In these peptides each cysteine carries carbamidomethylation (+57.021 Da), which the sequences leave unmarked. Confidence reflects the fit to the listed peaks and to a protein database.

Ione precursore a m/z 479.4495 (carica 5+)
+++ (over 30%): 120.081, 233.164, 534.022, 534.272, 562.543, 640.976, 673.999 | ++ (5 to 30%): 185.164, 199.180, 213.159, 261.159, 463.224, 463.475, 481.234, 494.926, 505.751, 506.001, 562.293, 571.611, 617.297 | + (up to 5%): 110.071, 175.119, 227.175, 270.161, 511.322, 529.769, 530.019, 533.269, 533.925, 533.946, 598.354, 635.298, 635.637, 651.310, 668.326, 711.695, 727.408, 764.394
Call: FLIVAHDDGRWSLQSEAHRR (probable, 90%)
Theoretical neutral mass: 2392.2149 Da
Share of listed intensity explained: 47%
Bond coverage: 9 of 19
Organism: Homo sapiens
Ions assigned:
Imm-H 110.071
Imm-F 120.081
y1 175.119
int. IV-CO 185.164
int. LI-CO 199.180
int. IV 213.159
int. LI 227.175
a2 233.164
b2 261.159
y4^2+ 270.161
y12^3+ 494.926
y13^3+ 533.269
y14^3+ 571.611
y15^3+ 617.297
y16^3+ 640.976
y17^3+ 673.999
y18^3+ 711.695

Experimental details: Sample origin: Homo sapiens. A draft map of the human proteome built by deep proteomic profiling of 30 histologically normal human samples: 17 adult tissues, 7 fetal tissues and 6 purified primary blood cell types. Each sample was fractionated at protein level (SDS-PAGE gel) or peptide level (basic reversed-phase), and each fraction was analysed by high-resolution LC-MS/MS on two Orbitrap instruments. Sample conditions: clinical group: histologically normal; time: fetal; material: testis; extract: SDS-PAGE gel protein fractionation; method: gel fractionation, LTQ Orbitrap Velos; fraction: 11. Cleaved with trypsin. The spectra were recorded with HCD fragmentation.